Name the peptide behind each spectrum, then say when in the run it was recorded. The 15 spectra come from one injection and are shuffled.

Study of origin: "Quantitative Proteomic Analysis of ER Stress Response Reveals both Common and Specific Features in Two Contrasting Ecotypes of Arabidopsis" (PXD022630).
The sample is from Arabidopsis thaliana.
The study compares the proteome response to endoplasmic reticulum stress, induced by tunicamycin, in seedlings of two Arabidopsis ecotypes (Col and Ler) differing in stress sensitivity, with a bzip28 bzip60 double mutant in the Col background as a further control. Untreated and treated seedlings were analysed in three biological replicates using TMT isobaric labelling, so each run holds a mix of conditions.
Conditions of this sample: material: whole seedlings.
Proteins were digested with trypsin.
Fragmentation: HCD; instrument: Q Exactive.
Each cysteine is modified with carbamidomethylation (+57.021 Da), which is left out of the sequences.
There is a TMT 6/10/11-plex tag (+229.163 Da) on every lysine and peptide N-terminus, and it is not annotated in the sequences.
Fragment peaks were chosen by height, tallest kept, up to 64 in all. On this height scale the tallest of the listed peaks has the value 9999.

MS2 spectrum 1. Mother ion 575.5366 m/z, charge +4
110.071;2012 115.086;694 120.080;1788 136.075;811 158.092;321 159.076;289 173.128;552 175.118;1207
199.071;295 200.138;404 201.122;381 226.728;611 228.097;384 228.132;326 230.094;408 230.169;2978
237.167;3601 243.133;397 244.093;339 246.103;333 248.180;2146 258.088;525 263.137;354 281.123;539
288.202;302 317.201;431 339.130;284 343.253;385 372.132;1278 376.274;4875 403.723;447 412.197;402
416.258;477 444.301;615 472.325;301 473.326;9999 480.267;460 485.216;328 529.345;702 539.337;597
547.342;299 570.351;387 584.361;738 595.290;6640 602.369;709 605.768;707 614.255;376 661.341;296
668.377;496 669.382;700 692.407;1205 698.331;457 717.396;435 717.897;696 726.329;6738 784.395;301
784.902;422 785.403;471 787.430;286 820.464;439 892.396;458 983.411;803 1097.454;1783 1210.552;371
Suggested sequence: SYDMPCNIESASLEPK (very strong)
Assigned peaks: 376.274 = y1 +K, 473.326 = y2 +P, 237.167 = y2++, 602.369 = y3 +E, 317.201 = b1 +S, 480.267 = b2 +Y, 595.290 = b3 +D, 726.329 = b4 +M, 983.411 = b6 +PC, 1097.454 = b7 +N, 584.361 = y3-H2O, 698.331 = a4, 159.076 = internal SA, 173.128 = internal SL-CO, 200.138 = internal NI-CO, 201.122 = internal SL, 228.097 = internal SAS-H2O, 228.132 = internal NI, 230.094 = internal PC-CO, 243.133 = internal IE, 246.103 = internal SAS, 258.088 = internal PC, 372.132 = internal PCN, 485.216 = internal PCNI, 614.255 = internal PCNIE, 136.075 = imm(Y), 230.169 = cleaved tag
RT (min): 29.0

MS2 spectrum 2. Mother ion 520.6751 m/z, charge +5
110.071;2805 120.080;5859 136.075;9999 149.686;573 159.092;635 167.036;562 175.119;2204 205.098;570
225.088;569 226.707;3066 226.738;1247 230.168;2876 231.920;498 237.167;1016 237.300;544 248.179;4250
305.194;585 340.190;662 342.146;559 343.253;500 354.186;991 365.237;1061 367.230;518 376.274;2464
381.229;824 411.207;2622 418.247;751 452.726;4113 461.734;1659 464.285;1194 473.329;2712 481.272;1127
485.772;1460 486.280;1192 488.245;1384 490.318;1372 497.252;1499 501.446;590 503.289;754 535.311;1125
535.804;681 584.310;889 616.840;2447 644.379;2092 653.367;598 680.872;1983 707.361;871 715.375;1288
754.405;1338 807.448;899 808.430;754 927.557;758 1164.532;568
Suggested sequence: HNPENTAVFGAYVVRPDGTGLR (very strong)
Assigned peaks: 175.119 = y1 +R, 503.289 = y5, 715.375 = y7 +PD, 485.772 = y9++ +VR, 535.311 = y10++ +V, 616.840 = y11++ +Y, 680.872 = y13++ +GA, 754.405 = y14++ +F, 367.230 = b1 +H, 481.272 = b2 +N, 707.361 = b4 +PE, 354.186 = b4++, 411.207 = b5++ +N, 461.734 = b6++ +T, 497.252 = b7++ +A, 452.726 = b6-H2O++, 488.245 = b7-H2O++, 205.098 = internal FG, 110.071 = imm(H), 120.080 = imm(F), 136.075 = imm(Y), 230.168 = cleaved tag, 486.280 = y9++ iso1, 535.804 = y10++ iso1
RT (min): 23.0

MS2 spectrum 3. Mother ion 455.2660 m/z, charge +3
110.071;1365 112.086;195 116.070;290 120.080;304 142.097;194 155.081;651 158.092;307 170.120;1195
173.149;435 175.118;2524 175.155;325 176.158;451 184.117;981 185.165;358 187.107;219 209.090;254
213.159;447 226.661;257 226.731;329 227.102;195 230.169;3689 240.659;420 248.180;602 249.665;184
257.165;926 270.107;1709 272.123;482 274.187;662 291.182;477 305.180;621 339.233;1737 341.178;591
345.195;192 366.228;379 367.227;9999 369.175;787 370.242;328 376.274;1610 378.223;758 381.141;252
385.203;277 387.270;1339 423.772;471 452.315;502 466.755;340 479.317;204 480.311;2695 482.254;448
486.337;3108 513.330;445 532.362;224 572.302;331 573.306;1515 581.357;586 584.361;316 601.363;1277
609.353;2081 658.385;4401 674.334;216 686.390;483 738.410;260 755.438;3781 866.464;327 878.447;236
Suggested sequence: HLEPGDVLVR (very strong)
Assigned peaks: 175.118 = y1 +R, 274.187 = y2 +V, 387.270 = y3 +L, 486.337 = y4 +V, 601.363 = y5 +D, 658.385 = y6 +G, 755.438 = y7 +P, 378.223 = y7++, 367.227 = b1 +H, 184.117 = b1++, 480.311 = b2 +L, 240.659 = b2++, 609.353 = b3 +E, 305.180 = b3++, 878.447 = b6 +PGD, 158.092 = y1-NH3, 370.242 = y3-NH3, 738.410 = y7-NH3, 866.464 = y8-H2O, 339.233 = a1, 452.315 = a2, 581.357 = a3, 155.081 = internal PG, 185.165 = internal VL-CO, 209.090 = internal EP-H2O, 213.159 = internal VL, 227.102 = internal EP, 270.107 = internal PGD, 272.123 = internal GDV, 369.175 = internal PGDV, 385.203 = internal GDVL, 482.254 = internal PGDVL, 110.071 = imm(H), 112.086 = imm(R-NH3), 230.169 = cleaved tag
RT (min): 17.2

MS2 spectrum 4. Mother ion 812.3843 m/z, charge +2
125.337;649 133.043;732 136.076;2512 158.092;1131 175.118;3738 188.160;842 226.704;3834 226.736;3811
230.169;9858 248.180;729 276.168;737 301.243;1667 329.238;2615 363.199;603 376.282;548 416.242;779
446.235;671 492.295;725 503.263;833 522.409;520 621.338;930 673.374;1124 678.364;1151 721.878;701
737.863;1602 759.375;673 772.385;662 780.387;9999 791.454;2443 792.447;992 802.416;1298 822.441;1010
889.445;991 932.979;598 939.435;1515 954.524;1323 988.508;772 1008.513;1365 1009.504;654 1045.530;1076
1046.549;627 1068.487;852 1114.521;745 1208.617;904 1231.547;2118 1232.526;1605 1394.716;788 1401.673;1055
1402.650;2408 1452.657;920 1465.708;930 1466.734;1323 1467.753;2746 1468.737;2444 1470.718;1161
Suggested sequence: VYEGLYCM(ox)STR (very strong)
Assigned peaks: 175.118 = y1 +R, 276.168 = y2 +T, 363.199 = y3 +S, 329.238 = b1 +V, 492.295 = b2 +Y, 621.338 = b3 +E, 678.364 = b4 +G, 791.454 = b5 +L, 954.524 = b6 +Y, 1114.521 = b7 +C, 158.092 = y1-NH3, 446.235 = y4-CH4SO, 939.435 = y8-CH4SO, 1068.487 = y9-CH4SO, 1231.547 = y10-CH4SO, 301.243 = a1, 780.387 = p-CH4SO++, 133.043 = imm(C(cam)), 136.076 = imm(Y), 230.169 = cleaved tag, 792.447 = b5 iso1
Looks chimeric with: GESIGESVGYQIR (2+), giving 503.263 = b3, 673.374 = b5, 802.416 = b6, 822.441 = y7, 889.445 = b7, 988.508 = b8, 1008.513 = y9, 1045.530 = b9, 1208.617 = y11
RT (min): 18.6

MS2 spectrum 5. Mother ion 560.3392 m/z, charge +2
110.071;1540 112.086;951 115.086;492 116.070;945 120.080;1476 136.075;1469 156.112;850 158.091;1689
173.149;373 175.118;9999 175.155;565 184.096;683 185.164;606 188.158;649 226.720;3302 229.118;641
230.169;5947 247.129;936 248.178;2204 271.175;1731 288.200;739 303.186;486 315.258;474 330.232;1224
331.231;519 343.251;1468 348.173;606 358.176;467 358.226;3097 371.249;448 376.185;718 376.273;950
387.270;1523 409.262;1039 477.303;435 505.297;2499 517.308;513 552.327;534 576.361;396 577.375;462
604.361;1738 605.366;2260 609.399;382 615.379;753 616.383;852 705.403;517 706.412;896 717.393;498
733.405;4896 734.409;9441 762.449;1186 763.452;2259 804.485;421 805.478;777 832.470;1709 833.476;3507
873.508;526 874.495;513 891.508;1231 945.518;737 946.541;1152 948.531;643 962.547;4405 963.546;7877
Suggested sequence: QFVEVLR (very strong)
Assigned peaks: 175.118 = y1 +R, 288.200 = y2 +L, 387.270 = y3 +V, 615.379 = y5 +VE, 762.449 = y6 +F, 358.226 = b1 +Q, 505.297 = b2 +F, 604.361 = b3 +V, 733.405 = b4 +E, 832.470 = b5 +V, 158.091 = y1-NH3, 271.175 = y2-NH3, 330.232 = a1, 477.303 = a2, 576.361 = a3, 705.403 = a4, 804.485 = a5, 358.176 = internal FVE-H2O, 376.185 = internal FVE, 112.086 = imm(R-NH3), 120.080 = imm(F), 230.169 = cleaved tag, 331.231 = a1 iso1
RT (min): 24.5

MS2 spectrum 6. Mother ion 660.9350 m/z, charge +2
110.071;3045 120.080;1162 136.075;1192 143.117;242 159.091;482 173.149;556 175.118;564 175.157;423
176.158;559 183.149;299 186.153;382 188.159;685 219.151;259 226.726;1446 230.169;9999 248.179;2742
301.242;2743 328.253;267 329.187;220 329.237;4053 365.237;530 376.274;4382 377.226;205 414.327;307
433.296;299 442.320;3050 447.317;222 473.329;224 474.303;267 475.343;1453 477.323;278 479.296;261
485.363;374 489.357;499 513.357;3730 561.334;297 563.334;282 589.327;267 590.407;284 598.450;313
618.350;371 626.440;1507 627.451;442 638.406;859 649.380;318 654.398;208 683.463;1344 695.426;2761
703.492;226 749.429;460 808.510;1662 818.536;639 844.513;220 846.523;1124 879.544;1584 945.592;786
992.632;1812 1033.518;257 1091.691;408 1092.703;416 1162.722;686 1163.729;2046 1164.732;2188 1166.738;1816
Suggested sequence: VLALGYVK (very strong)
Assigned peaks: 376.274 = y1 +K, 475.343 = y2 +V, 638.406 = y3 +Y, 695.426 = y4 +G, 808.510 = y5 +L, 879.544 = y6 +A, 992.632 = y7 +L, 329.237 = b1 +V, 442.320 = b2 +L, 513.357 = b3 +A, 626.440 = b4 +L, 683.463 = b5 +G, 846.523 = b6 +Y, 945.592 = b7 +V, 301.242 = a1, 414.327 = a2, 485.363 = a3, 598.450 = a4, 818.536 = a6, 136.075 = imm(Y), 230.169 = cleaved tag, 627.451 = b4 iso1
RT (min): 34.2

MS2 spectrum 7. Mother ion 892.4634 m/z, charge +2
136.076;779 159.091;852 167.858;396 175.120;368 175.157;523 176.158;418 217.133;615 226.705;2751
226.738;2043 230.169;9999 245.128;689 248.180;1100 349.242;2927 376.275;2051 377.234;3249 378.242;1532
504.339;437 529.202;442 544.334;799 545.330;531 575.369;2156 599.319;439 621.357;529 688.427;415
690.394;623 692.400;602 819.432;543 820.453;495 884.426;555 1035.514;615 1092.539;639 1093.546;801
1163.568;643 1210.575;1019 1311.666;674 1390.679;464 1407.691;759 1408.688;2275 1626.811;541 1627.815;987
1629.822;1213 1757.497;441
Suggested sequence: FPFAGSEEDAQK (very strong)
Assigned peaks: 376.275 = y1 +K, 504.339 = y2 +Q, 575.369 = y3 +A, 690.394 = y4 +D, 819.432 = y5 +E, 1035.514 = y7 +SE, 1092.539 = y8 +G, 1163.568 = y9 +A, 1407.691 = y11 +PF, 377.234 = b1 +F, 621.357 = b3 +PF, 692.400 = b4 +A, 349.242 = a1, 230.169 = cleaved tag, 378.242 = b1 iso1, 1093.546 = y8 iso1
RT (min): 28.2

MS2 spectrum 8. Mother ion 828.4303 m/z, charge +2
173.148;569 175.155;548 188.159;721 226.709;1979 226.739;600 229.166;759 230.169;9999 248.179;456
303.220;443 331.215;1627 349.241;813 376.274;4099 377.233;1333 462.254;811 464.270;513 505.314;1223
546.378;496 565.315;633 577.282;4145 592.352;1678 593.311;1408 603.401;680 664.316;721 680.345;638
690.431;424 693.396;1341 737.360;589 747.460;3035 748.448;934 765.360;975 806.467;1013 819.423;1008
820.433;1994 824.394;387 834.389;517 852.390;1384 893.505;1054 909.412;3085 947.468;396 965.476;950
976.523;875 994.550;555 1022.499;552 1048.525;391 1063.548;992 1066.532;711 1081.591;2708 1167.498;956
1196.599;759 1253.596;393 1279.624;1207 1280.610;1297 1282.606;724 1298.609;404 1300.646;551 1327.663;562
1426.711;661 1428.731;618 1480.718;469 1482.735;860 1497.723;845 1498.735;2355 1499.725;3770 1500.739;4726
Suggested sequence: FSESGGDGSGGIK (very strong)
Assigned peaks: 376.274 = y1 +K, 546.378 = y3 +GI, 603.401 = y4 +G, 690.431 = y5 +S, 747.460 = y6 +G, 976.523 = y9 +GGD, 1063.548 = y10 +S, 1279.624 = y12 +SE, 377.233 = b1 +F, 464.270 = b2 +S, 593.311 = b3 +E, 680.345 = b4 +S, 737.360 = b5 +G, 909.412 = b7 +GD, 1167.498 = b11, 1280.610 = b12 +I, 349.241 = a1, 565.315 = a3, 819.423 = p-H2O++, 230.169 = cleaved tag
RT (min): 15.6

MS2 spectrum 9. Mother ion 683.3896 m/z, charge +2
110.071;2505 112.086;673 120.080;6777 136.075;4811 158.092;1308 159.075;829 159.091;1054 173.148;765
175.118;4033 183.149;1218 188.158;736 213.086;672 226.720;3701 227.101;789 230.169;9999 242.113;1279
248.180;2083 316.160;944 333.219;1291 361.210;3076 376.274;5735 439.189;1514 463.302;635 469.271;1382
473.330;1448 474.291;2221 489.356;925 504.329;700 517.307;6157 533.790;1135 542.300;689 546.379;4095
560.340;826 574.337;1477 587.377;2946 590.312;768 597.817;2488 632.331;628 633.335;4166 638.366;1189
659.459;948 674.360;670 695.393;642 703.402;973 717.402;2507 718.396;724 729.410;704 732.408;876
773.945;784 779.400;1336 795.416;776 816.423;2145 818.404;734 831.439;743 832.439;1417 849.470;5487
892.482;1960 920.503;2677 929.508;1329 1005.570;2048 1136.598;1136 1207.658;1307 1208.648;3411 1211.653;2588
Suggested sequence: MLLFDALSAR (very strong)
Assigned peaks: 175.118 = y1 +R, 517.307 = y5, 632.331 = y6 +D, 779.400 = y7 +F, 892.482 = y8 +L, 1005.570 = y9 +L, 361.210 = b1 +M, 474.291 = b2 +L, 587.377 = b3 +L, 849.470 = b5 +FD, 920.503 = b6 +A, 158.092 = y1-NH3, 316.160 = y3-NH3, 333.219 = a1, 112.086 = imm(R-NH3), 120.080 = imm(F), 230.169 = cleaved tag
RT (min): 44.9

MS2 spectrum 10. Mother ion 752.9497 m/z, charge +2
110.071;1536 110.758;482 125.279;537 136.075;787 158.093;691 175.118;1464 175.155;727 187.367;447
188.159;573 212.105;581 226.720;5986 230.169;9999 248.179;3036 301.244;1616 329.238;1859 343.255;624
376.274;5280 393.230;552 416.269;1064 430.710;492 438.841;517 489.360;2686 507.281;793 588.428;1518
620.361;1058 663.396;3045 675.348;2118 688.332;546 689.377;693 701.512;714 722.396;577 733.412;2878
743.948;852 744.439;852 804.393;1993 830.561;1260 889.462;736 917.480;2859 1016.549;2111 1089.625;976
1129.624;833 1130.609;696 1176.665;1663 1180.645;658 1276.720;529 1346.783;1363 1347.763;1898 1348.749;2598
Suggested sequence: VSSGDELVLK (very strong)
Assigned peaks: 376.274 = y1 +K, 489.360 = y2 +L, 588.428 = y3 +V, 701.512 = y4 +L, 830.561 = y5 +E, 1089.625 = y8 +SGD, 1176.665 = y9 +S, 329.238 = b1 +V, 416.269 = b2 +S, 675.348 = b5 +SGD, 804.393 = b6 +E, 917.480 = b7 +L, 1016.549 = b8 +V, 1129.624 = b9 +L, 301.244 = a1, 743.948 = p-H2O++, 744.439 = p-NH3++, 230.169 = cleaved tag, 1130.609 = b9 iso1
RT (min): 26.0

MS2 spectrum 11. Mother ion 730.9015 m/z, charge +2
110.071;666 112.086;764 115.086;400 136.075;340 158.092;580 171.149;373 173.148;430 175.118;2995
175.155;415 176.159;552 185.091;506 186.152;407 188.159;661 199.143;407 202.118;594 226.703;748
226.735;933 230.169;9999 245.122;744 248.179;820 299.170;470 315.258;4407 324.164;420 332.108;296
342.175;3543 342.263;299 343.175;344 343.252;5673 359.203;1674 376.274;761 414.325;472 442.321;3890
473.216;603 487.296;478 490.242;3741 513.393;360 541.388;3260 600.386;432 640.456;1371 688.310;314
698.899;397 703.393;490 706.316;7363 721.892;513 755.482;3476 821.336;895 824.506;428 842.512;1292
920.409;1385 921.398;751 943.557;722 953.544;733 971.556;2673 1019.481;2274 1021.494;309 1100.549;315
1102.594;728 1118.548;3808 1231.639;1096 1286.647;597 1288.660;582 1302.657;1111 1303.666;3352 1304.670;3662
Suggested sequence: IVVVDSEMPSR (very strong)
Assigned peaks: 175.118 = y1 +R, 359.203 = y3 +PS, 490.242 = y4 +M, 706.316 = y6 +SE, 821.336 = y7 +D, 920.409 = y8 +V, 1019.481 = y9 +V, 1118.548 = y10 +V, 343.252 = b1 +I, 442.321 = b2 +V, 541.388 = b3 +V, 640.456 = b4 +V, 755.482 = b5 +D, 842.512 = b6 +S, 971.556 = b7 +E, 1102.594 = b8 +M, 158.092 = y1-NH3, 245.122 = y2-NH3, 342.175 = y3-NH3, 473.216 = y4-NH3, 688.310 = y6-H2O, 824.506 = b6-H2O, 953.544 = b7-H2O, 315.258 = a1, 414.325 = a2, 513.393 = a3, 943.557 = a7, 721.892 = p-H2O++, 171.149 = internal VV-CO, 185.091 = internal PS, 199.143 = internal VV, 332.108 = internal DSE, 112.086 = imm(R-NH3), 230.169 = cleaved tag, 343.175 = y3-NH3 iso1, 921.398 = y8 iso1
RT (min): 24.6

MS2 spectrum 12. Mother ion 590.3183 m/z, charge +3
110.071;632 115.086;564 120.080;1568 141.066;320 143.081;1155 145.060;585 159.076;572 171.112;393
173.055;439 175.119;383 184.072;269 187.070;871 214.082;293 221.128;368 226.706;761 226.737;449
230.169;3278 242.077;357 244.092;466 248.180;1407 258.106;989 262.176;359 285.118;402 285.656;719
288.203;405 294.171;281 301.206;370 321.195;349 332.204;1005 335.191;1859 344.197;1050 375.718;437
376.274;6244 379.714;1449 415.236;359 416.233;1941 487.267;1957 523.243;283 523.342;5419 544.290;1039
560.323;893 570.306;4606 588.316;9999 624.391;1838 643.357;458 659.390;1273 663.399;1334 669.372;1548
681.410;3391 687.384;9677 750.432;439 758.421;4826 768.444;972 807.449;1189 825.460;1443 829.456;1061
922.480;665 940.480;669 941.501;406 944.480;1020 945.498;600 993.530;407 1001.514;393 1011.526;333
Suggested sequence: ADATVAADGSGTFK (very strong)
Assigned peaks: 376.274 = y1 +K, 523.342 = y2 +F, 262.176 = y2++, 624.391 = y3 +T, 681.410 = y4 +G, 768.444 = y5 +S, 825.460 = y6 +G, 940.480 = y7 +D, 1011.526 = y8 +A, 301.206 = b1 +A, 416.233 = b2 +D, 487.267 = b3 +A, 588.316 = b4 +T, 687.384 = b5 +V, 758.421 = b6 +A, 829.456 = b7 +A, 944.480 = b8 +D, 1001.514 = b9 +G, 663.399 = y4-H2O, 332.204 = y4-H2O++, 750.432 = y5-H2O, 375.718 = y5-H2O++, 807.449 = y6-H2O, 922.480 = y7-H2O, 570.306 = b4-H2O, 669.372 = b5-H2O, 560.323 = a4, 659.390 = a5, 115.086 = internal AA-CO, 141.066 = internal GT-H2O, 143.081 = internal AA, 145.060 = internal GS, 159.076 = internal GT, 171.112 = internal VA, 173.055 = internal DG, 187.070 = internal DA, 244.092 = internal ADG, 258.106 = internal AAD, 120.080 = imm(F), 230.169 = cleaved tag, 945.498 = b8 iso1
RT (min): 17.6

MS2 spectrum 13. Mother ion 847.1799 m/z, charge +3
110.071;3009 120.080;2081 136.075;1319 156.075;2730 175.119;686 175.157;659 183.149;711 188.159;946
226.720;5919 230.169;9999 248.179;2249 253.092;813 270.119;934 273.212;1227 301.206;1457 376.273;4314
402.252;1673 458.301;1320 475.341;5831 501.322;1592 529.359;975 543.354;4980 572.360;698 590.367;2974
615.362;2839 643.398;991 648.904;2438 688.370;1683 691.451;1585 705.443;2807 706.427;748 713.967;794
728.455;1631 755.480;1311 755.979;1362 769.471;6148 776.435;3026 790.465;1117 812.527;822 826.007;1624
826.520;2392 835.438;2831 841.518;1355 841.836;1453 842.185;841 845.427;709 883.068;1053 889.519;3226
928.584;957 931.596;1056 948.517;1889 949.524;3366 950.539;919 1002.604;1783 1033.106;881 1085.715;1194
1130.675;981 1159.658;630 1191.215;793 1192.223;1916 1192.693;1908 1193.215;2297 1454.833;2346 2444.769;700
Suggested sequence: ATVNIKPNLQIIADDVK (very strong)
Assigned peaks: 376.273 = y1 +K, 475.341 = y2 +V, 590.367 = y3 +D, 776.435 = y5 +AD, 889.519 = y6 +I, 1002.604 = y7 +I, 1130.675 = y8 +Q, 1454.833 = y11 +PNL, 301.206 = b1 +A, 402.252 = b2 +T, 501.322 = b3 +V, 615.362 = b4 +N, 728.455 = b5 +I, 1085.715 = b6 +K, 543.354 = b6++, 648.904 = b8++ +PN, 705.443 = b9++ +L, 769.471 = b10++ +Q, 826.007 = b11++ +I, 1033.106 = b15++, 572.360 = y3-H2O, 688.370 = y4-NH3, 273.212 = a1, 841.518 = p-NH3+++, 230.169 = cleaved tag, 826.520 = b11++ iso1
RT (min): 37.6

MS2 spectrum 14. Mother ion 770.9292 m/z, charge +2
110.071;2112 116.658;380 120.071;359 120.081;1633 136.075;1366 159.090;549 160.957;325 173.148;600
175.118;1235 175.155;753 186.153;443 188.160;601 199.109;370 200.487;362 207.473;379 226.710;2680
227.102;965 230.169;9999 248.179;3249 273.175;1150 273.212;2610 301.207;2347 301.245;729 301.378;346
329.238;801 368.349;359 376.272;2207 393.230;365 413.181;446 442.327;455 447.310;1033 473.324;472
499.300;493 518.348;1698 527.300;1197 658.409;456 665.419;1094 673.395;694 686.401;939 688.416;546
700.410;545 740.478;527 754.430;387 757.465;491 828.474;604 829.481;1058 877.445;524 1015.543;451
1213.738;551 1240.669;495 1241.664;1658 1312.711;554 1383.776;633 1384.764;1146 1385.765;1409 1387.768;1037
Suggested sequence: APEWYFAAK (very strong)
Assigned peaks: 376.272 = y1 +K, 447.310 = y2 +A, 518.348 = y3 +A, 665.419 = y4 +F, 828.474 = y5 +Y, 1240.669 = y8 +PEW, 301.207 = b1 +A, 527.300 = b3 +PE, 273.212 = a1, 499.300 = a3, 413.181 = internal PEW, 120.081 = imm(F), 136.075 = imm(Y), 159.090 = imm(W), 230.169 = cleaved tag
RT (min): 33.1

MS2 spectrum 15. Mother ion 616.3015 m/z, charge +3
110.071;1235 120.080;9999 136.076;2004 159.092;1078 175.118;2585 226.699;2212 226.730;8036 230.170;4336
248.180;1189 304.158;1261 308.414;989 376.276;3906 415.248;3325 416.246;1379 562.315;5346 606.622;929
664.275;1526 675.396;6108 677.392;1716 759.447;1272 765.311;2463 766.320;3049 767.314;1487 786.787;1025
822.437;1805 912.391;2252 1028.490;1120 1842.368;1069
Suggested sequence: NAFLM(ox)LFTCAEER (very strong)
Assigned peaks: 175.118 = y1 +R, 304.158 = y2 +E, 664.275 = y5 +CAE, 765.311 = y6 +T, 912.391 = y7 +F, 415.248 = b2 +NA, 562.315 = b3 +F, 675.396 = b4 +L, 822.437 = b5 +M(ox), 120.080 = imm(F), 230.170 = cleaved tag, 416.246 = b2 iso1
RT (min): 44.5